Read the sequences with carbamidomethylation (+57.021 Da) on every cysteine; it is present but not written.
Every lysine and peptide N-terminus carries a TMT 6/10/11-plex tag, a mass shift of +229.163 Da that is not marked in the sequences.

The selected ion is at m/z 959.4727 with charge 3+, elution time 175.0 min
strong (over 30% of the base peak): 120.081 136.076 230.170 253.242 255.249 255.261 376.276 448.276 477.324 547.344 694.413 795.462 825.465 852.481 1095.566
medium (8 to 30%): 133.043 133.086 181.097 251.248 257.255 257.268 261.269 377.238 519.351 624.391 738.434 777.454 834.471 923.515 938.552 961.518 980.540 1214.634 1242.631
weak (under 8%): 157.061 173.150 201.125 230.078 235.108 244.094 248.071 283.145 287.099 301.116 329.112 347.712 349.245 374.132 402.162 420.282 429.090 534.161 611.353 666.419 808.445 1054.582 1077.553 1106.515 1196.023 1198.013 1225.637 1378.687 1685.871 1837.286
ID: FAVFTGAGDFYCSGNDLSNFTK
Certainty: firm, 99%
Close rivals: n/a
Elemental formula: C125[13C]8H192N28[15N]2O39S
Calculated monoisotopic mass: 2875.3893 Da
Error: +2.4 ppm
Share of listed intensity explained: 73%
Bonds covered: 16 of 21
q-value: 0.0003
Source protein: Enoyl-CoA delta isomerase 2 (A0A3Q2DEZ3)
Position in protein: 189-210
Order taken from the database: Y11-D16
Ion assignments: 120.081 = F immonium, 133.043 = C(cam) immonium, 136.076 = Y immonium, 201.125 = int LS, 230.078 = int ND, 230.170 = intact tag, 244.094 = int AGD, 248.071 = int CS, 287.099 = int GND, 301.116 = int GAGD, 349.245 = a1, 374.132 = int SGND, 376.276 = y1, 377.238 = b1, 420.282 = a2, 448.276 = b2, 477.324 = y2, 519.351 = a3, 547.344 = b3, 624.391 = y3, 666.419 = a4, 694.413 = b4, 738.434 = y4, 777.454 = b5-H2O, 795.462 = b5, 808.445 = y5-NH3, 825.465 = y5, 834.471 = b6-H2O, 852.481 = b6, 923.515 = b7, 938.552 = y6, 980.540 = b8, 1077.553 = b9-H2O, 1095.566 = b9, 1214.634 = a10, 1242.631 = b10

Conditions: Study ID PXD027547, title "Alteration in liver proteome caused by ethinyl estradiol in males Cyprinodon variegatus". In terms of species, the sample is from Cyprinodon variegatus. Recorded for this sample: run type: fraction series; material: liver; sex: male; TMT mix: 5 ethinyl estradiol 100 ng/L pools and 5 solvent control (DMSO) pools; time: 7 days exposure. The protease here was trypsin. Data acquired on LTQ Orbitrap Elite.